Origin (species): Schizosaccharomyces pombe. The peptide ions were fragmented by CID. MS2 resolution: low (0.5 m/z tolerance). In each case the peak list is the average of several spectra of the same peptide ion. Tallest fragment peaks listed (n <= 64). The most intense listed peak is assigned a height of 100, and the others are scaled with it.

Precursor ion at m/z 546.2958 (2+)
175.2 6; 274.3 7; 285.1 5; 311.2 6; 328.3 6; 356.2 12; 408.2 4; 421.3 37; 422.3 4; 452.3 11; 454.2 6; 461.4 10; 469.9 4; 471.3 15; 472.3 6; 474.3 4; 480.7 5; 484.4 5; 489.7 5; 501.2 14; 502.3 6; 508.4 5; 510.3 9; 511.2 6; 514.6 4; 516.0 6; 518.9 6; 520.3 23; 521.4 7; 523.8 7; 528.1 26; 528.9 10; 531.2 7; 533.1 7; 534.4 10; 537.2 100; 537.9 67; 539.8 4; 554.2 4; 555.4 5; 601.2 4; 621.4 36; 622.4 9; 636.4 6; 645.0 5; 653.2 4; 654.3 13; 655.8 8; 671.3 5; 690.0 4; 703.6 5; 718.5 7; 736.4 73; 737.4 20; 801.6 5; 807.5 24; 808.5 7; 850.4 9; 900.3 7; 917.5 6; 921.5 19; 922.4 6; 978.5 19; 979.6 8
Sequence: IGNADTVFVR
Estimated probability: 0.99
Modified residues: none
Formula: C48H78N14O15
Bonds covered: 9 of 9
Protein match: Iron-sulfur assembly protein 2 (isa2, O43045)
Protein positions: 144-153
Organism: Schizosaccharomyces pombe
Residues the ladder does not order: none
Peak annotations: 537.2 parent-H2O^2+, 736.4 y6, 421.3 y3, 621.4 y5, 807.5 y7, 520.3 y4, 737.4 y6 M+1, 978.5 y9, 921.5 y8, 471.3 b5, 654.3 b7-NH3, 356.2 b4, 452.3 y8-H2O^2+, 461.4 y8^2+, 622.4 y5 M+1, 979.6 y9 M+1, 274.3 y2, 521.4 y4 M+1, 718.5 y6-H2O, 808.5 y7 M+1, 454.2 b5-NH3, 328.3 a4, 175.2 y1, 311.2 y5^2+, 917.5 b9, 922.4 y8 M+1, 472.3 b5 M+1, 285.1 b3, 671.3 b7, 422.3 y3 M+1, 554.2 b6-H2O